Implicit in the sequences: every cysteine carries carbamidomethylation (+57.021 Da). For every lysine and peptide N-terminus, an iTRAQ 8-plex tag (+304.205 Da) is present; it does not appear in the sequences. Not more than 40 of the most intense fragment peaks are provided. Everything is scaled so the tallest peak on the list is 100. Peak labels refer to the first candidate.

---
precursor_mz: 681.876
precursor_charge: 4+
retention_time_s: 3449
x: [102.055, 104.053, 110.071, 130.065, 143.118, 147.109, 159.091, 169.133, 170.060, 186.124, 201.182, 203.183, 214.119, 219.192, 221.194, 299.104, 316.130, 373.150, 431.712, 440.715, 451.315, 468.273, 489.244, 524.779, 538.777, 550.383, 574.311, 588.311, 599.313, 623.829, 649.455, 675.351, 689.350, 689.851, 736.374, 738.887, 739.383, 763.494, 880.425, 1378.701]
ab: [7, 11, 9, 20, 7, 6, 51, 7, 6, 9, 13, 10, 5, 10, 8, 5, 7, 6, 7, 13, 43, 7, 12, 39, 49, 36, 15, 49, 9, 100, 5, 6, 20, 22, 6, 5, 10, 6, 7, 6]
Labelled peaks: 451.315 [y1 +K]; 550.383 [y2 +V]; 649.455 [y3 +V]; 763.494 [y4 +N]; 468.273 [b1 +Y]; 599.313 [b2 +M]; 736.374 [b3 +H]; 880.425 [b5 +SG]; 440.715 [b5 2+]; 489.244 [b6 2+ +P]; 538.777 [b7 2+ +V]; 588.311 [b8 2+ +V]; 623.829 [b9 2+ +A]; 689.350 [b10 2+ +M]; 738.887 [b11 2+ +V]; 431.712 [b5-H2O 2+]; 186.124 [NV-CO internal]; 214.119 [NV internal]; 316.130 [WE internal]; 373.150 [WEG internal]; 102.055 [E immonium]; 104.053 [M immonium]; 110.071 [H immonium]; 159.091 [W immonium]; 689.851 [b10 2+ isotope]
Matches:
- YMHSGPVVAMVWEGLNVVK | 0.99
Calculated monoisotopic mass: 2723.4753 Da
Neutral mass: 2723.475 Da
Order taken from the database: S4-G5, W12-L15

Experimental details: The sample material stems from Capra hircus. Sample details: strain: Anhui white goat; material: ovary; itraq mix: prepubertal and pubertal ovaries. Proteolysis was carried out with trypsin. Run on Q Exactive HF.